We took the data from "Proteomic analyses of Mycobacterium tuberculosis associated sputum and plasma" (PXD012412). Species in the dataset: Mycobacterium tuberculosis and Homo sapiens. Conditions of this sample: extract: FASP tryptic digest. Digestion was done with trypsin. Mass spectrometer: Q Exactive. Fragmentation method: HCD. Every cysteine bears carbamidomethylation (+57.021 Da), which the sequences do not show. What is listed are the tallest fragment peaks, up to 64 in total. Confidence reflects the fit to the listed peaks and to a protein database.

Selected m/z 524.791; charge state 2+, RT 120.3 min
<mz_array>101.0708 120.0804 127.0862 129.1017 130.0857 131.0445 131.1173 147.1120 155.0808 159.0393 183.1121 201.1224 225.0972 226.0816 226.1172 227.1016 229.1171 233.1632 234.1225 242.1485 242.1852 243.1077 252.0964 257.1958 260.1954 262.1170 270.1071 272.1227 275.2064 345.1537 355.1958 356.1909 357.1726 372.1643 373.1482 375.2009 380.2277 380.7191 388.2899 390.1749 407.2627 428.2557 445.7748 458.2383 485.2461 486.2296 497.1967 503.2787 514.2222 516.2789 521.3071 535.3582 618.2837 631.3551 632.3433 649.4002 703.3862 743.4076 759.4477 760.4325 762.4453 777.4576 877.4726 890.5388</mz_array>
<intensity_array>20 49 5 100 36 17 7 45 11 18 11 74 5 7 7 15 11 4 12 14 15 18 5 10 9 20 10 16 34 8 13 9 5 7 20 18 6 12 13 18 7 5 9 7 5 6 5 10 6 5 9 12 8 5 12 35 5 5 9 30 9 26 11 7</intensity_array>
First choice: (+43.01)-DLQNFLKK
Chance of being right: 90%
Mods: carbamylation on the N-terminus
Bond coverage: 7 of 7
Protein: Protein S100-A9 (S100A9, P06702)
Order not shown by the fragments: none
Interpreted peaks: 147.1120 y(1) | 275.2064 y(2) | 388.2899 y(3) | 535.3582 y(4) | 649.4002 y(5) | 777.4576 y(6) | 890.5388 y(7) | 445.7748 y(7)++ | 159.0393 b(1) | 272.1227 b(2) | 514.2222 b(4) | 129.1017 y(1)-H2O | 130.0857 y(1)-NH3 | 257.1958 y(2)-H2O | 760.4325 y(6)-NH3 | 380.7191 y(6)-NH3++ | 497.1967 b(4)-NH3 | 131.0445 a(1) | 486.2296 a(4) | 516.2789 precursor-NH3++ | 356.1909 internal LQN | 375.2009 internal NFL | 390.1749 internal QNF | 101.0708 imm(Q) | 120.0804 imm(F)